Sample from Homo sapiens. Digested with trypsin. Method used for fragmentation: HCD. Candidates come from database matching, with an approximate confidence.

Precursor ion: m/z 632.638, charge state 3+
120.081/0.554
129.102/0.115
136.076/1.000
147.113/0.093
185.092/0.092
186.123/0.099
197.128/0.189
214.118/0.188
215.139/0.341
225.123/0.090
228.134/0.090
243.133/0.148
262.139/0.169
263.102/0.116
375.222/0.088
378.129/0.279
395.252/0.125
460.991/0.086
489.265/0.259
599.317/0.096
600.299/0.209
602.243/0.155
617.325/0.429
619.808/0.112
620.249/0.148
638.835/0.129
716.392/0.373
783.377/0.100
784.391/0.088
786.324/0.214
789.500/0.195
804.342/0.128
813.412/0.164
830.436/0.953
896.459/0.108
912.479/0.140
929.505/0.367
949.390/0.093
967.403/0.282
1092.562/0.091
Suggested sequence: ELFDDPSYVNVQNLDK
Certainty: firm, 99%
Modified residues: none; Elemental formula: C84H126N20O30; Share of listed intensity explained: 88%; From protein: SHC-transforming protein 1 (SHC1, P29353); Measured neutral mass: 1894.892 Da
Identified fragments:
147.11 → y1
262.14 → y2
375.22 → y3
489.27 → y4
617.33 → y5
716.39 → y6
830.44 → y7
929.51 → y8
1092.56 → y9
638.84 → y11²⁺
243.13 → b2
620.25 → b5
804.34 → b7
967.40 → b8
129.10 → y1-H2O
599.32 → y5-H2O
600.30 → y5-NH3
813.41 → y7-NH3
912.48 → y8-NH3
225.12 → b2-H2O
602.24 → b5-H2O
786.32 → b7-H2O
949.39 → b8-H2O
215.14 → a2
185.09 → int PS
186.12 → int VN-CO
214.12 → int VN
228.13 → int VQ
263.10 → int FD
378.13 → int FDD
120.08 → imm. F
136.08 → imm. Y